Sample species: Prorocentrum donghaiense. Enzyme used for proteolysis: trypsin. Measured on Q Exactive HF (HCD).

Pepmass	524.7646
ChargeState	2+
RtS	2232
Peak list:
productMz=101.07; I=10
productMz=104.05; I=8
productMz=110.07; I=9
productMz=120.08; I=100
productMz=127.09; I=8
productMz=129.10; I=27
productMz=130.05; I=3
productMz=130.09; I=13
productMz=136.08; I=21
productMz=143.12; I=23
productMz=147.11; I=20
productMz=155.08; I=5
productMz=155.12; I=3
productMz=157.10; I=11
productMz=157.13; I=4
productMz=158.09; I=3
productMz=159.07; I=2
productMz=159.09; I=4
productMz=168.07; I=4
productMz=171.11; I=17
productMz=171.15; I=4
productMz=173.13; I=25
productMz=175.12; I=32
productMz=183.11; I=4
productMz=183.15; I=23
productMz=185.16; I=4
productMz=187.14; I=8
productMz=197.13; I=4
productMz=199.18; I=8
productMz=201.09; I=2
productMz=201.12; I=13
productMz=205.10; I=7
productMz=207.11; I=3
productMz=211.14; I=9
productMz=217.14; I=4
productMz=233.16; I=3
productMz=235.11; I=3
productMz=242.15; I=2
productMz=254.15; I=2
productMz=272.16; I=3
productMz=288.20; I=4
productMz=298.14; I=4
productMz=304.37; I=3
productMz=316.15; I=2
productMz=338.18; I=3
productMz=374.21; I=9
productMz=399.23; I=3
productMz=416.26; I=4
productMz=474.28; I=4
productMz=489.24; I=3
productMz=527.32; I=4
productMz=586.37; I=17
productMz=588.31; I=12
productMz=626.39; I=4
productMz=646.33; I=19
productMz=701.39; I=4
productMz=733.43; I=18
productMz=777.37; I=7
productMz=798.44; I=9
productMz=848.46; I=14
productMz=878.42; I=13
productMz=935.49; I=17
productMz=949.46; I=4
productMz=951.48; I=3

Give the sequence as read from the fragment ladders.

Neutral mass 1047.515 Da (precursor m/z 524.7646, 2+).

Stepping through the y ions from the C-terminus, beginning from water plus a proton (19.018):
y1 175.12: +156.10 = R
y2 288.20: +113.08 = L/I
y3 474.28: +186.08 = W
y5 646.33: +172.05 = perhaps D + G (order unknown)
y6 777.37: +131.04 = M
y7 878.42: +101.05 = T
y8 949.46: +71.04 = A
Interval from the last y ion to the full peptide (MH+): 99.06 = V

In the b series, reading runs from the N-terminus and begins at a proton (1.007):
b2 171.11: +170.10 = perhaps A + V, or G + L/I (order unknown)
b3 272.16: +101.05 = T

What the steps support is VATM[gap 172.05]WLR; they leave the rest open. Leu and Ile weigh the same, so both are written L.

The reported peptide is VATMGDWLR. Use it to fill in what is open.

GD accounts for the 172.05 gap (calc. 172.048).
The whole peptide comes to 1047.517 Da, against 1047.515 measured.

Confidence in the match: 99%
Matched peaks:
ion	m/z
immonium M	104.05
a2	143.12
y1-NH3	158.09
immonium W	159.09
b2	171.11
y1	175.12
b3-H2O	254.15
b3	272.16
y2	288.20
y3	474.28
y5	646.33
y6	777.37
y7	878.42
y8	949.46